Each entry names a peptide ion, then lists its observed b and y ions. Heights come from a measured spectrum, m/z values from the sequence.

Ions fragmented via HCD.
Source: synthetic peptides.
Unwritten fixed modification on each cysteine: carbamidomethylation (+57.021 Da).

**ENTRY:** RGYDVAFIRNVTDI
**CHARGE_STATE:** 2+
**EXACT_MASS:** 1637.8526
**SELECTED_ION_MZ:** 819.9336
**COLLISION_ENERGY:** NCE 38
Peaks
[492.220] 100 <b4>
[754.386] 84 <b13²⁺>
[1147.647] 44 <y10>
[809.394] 43 <b7>
[662.326] 29 <b6>
[539.793] 21 <b9²⁺>
[922.478] 16 <b8>
[591.289] 11 <b5>
[596.815] 11 <b10²⁺>
[1048.579] 11 <y9>
[696.873] 10 <b12²⁺>
[247.129] 9 <y2>
[377.193] 7 <b3>
[977.541] 7 <y8>
[1482.759] 7 <y13>
[717.389] 6 <y6>
[132.102] 3 <y1>
[348.177] 3 <y3>
[741.883] 3 <y13²⁺>
[830.473] 3 <y7>
[1262.674] 3 <y11>
[1425.737] 3 <y12>
[405.201] 2 <b7²⁺>
[646.349] 2 <b11²⁺>
$$$$

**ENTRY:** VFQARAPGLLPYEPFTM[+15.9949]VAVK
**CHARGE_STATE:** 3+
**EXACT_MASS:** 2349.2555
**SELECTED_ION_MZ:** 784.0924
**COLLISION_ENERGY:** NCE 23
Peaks
[649.328] 100 <y11²⁺>
[1053.620] 61 <b10>
[908.491] 38 <y8>
[527.314] 20 <b10²⁺>
[1297.650] 19 <y11>
[454.749] 18 <y8²⁺>
[940.536] 18 <b9>
[470.772] 12 <b9²⁺>
[575.840] 8 <b11²⁺>
[705.871] 8 <y12²⁺>
[721.893] 8 <b13²⁺>
[1037.534] 7 <y9>
[673.378] 4 <b6>
[1200.597] 4 <y10>
[147.113] 3 <y1>
[657.372] 3 <b12²⁺>
[1442.779] 3 <b13>
[247.144] 2 <b2>
[519.270] 2 <y9²⁺>
[664.370] 2 <y6>
[811.438] 2 <y7>
[827.452] 2 <b8>
[1052.567] 2 <y19²⁺>
[246.181] 1 <y2>
[317.218] 1 <y3>
[375.203] 1 <b3>
[602.341] 1 <b5>
[839.450] 1 <y15²⁺>
[988.537] 1 <y18²⁺>
[1313.736] 1 <b12>
$$$$

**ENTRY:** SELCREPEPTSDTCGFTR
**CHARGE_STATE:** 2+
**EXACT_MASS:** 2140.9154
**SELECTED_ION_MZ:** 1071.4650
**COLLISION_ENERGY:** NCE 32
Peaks
[741.335] 100 <y6>
[1401.595] 53 <b12>
[1367.590] 49 <y12>
[1001.436] 46 <b8>
[1141.494] 44 <y10>
[963.428] 43 <y16²⁺>
[775.340] 31 <b6>
[175.119] 22 <y1>
[646.298] 19 <b5>
[217.082] 11 <b2>
[1496.632] 10 <y13>
[480.257] 7 <y4>
[943.394] 7 <y8>
[826.870] 6 <y14²⁺>
[984.409] 6 <b17²⁺>
[330.166] 5 <b3>
[640.287] 5 <y5>
[856.362] 4 <y7>
[276.167] 3 <y2>
[490.197] 3 <b4>
[906.886] 3 <y15²⁺>
[1098.488] 3 <b9>
[1199.536] 3 <b10>
[1502.643] 3 <b13>
[423.235] 2 <y3>
[860.351] 2 <b15²⁺>
[1027.949] 2 <y17²⁺>
[1270.537] 2 <y11>
$$$$

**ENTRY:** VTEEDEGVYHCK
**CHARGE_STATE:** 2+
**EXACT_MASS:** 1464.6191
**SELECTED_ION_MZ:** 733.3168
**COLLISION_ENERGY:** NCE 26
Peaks
[683.783] 100 <y11²⁺>
[633.259] 67 <y10²⁺>
[1265.510] 52 <y10>
[607.266] 51 <y4>
[763.356] 45 <y6>
[1007.425] 45 <y8>
[307.143] 38 <y2>
[892.398] 37 <y7>
[1136.468] 37 <y9>
[201.123] 27 <b2>
[444.202] 27 <y3>
[574.235] 15 <b5>
[568.737] 13 <y9²⁺>
[1159.490] 13 <b10>
[859.368] 10 <b8>
[459.209] 9 <b4>
[760.300] 8 <b7>
[1366.558] 8 <y11>
[706.334] 6 <y5>
[330.166] 4 <b3>
[1022.431] 4 <b9>
[147.113] 3 <y1>
[446.703] 3 <y7²⁺>
[703.278] 3 <b6>
$$$$

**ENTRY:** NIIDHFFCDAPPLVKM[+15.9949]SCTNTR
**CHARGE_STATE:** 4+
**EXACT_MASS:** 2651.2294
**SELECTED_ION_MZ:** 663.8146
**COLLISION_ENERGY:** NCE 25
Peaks
[710.358] 100 <y12²⁺>
[809.041] 94 <y20³⁺>
[473.908] 83 <y12³⁺>
[661.831] 71 <y11²⁺>
[803.390] 26 <y14²⁺>
[1233.536] 19 <b10>
[228.134] 18 <b2>
[745.876] 12 <y13²⁺>
[581.753] 11 <b9²⁺>
[771.347] 11 <y19³⁺>
[733.004] 10 <y18³⁺>
[883.405] 10 <y15²⁺>
[617.271] 7 <b10²⁺>
[887.441] 7 <b7>
[956.939] 7 <y16²⁺>
[1030.474] 6 <y17²⁺>
[1162.499] 6 <b9>
[556.763] 4 <y9²⁺>
[846.736] 4 <y21³⁺>
[175.119] 3 <y1>
[341.218] 3 <b3>
[507.229] 3 <y8²⁺>
[613.305] 3 <y10²⁺>
[738.320] 3 <y6>
[740.373] 3 <b6>
[885.355] 3 <y7>
[1013.450] 3 <y8>
[390.210] 1 <y3>
[589.273] 1 <y15³⁺>
[651.288] 1 <y5>
[1322.656] 1 <y11>
$$$$

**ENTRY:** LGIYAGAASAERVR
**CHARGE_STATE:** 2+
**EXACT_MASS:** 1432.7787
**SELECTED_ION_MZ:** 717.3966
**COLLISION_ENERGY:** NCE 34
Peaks
[717.400] 100 <y6>
[575.802] 6 <y11²⁺>
[175.119] 5 <y1>
[284.197] 5 <b3>
[916.496] 5 <y9>
[987.533] 4 <y10>
[632.344] 3 <y12²⁺>
[660.855] 3 <y13²⁺>
[1150.596] 3 <y11>
[274.187] 2 <y2>
[430.288] 2 <y3>
[494.270] 2 <y10²⁺>
[788.437] 2 <y7>
[171.113] 1 <b2>
[458.752] 1 <y9²⁺>
[859.474] 1 <y8>
$$$$